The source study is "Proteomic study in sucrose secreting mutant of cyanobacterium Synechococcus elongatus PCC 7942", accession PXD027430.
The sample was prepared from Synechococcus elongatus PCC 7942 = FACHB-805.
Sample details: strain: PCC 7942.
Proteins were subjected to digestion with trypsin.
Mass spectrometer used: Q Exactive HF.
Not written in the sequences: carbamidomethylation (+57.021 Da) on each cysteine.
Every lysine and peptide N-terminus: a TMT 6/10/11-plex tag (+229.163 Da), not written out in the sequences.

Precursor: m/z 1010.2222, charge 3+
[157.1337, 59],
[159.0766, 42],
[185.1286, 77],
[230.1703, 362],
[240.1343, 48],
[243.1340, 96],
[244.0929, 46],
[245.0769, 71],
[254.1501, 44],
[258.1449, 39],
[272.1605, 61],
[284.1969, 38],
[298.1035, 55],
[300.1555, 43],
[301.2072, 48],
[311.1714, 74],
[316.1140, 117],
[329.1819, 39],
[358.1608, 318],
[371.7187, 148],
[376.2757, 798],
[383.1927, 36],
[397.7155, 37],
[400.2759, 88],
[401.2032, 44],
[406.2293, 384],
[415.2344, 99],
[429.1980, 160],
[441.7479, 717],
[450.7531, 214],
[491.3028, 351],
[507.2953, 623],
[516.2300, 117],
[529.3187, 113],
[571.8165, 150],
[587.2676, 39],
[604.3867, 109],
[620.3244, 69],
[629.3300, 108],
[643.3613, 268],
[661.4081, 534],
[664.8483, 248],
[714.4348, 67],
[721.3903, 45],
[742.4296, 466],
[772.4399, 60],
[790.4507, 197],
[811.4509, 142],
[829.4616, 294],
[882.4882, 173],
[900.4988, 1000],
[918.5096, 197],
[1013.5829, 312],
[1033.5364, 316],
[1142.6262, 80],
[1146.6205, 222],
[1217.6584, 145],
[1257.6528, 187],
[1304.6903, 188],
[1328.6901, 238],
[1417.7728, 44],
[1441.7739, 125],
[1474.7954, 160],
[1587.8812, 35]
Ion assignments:
int AI-CO 157.1337
int SA 159.0766
int AI 185.1286
tag ion 230.1703
int VSA-H2O 240.1343
int IE 243.1340
int EN 244.0929
int ED 245.0769
int SAI-H2O 254.1501
int VSA 258.1449
int SAI 272.1605
int LIG 284.1969
int EDA-H2O 298.1035
int DAL 300.1555
b1 301.2072
int EDA 316.1140
int GLSA 329.1819
int IED 358.1608
y1 376.2757
b2 400.2759
int SAIE 401.2032
int AIED 429.1980
y6-H2O++ 450.7531
y2 491.3028
b3 529.3187
y3 604.3867
b4 643.3613
y4 661.4081
a5 714.4348
b5 742.4296
y5-H2O 772.4399
y5 790.4507
b6-H2O 811.4509
b6 829.4616
b7-H2O 882.4882
b7 900.4988
y6 918.5096
b8 1013.5829
y7 1033.5364
b9 1142.6262
y8 1146.6205
y9 1217.6584
b10 1257.6528
y10 1304.6903
b11 1328.6901
y11 1417.7728
b12 1441.7739
y12 1474.7954
y13 1587.8812
Candidate: AVENVSAIEDALIGLSALDQEGLDK - high
PTMs: only the fixed ones
Elemental formula: C126[13C]8H224N30[15N]2O46
Calculated monoisotopic mass: 3027.6382 Da
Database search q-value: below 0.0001
Protein: Enolase (eno, Q31QJ8)
Residues: 72-96
Neutral mass: 3027.645 Da
Residues whose order the peaks leave open: none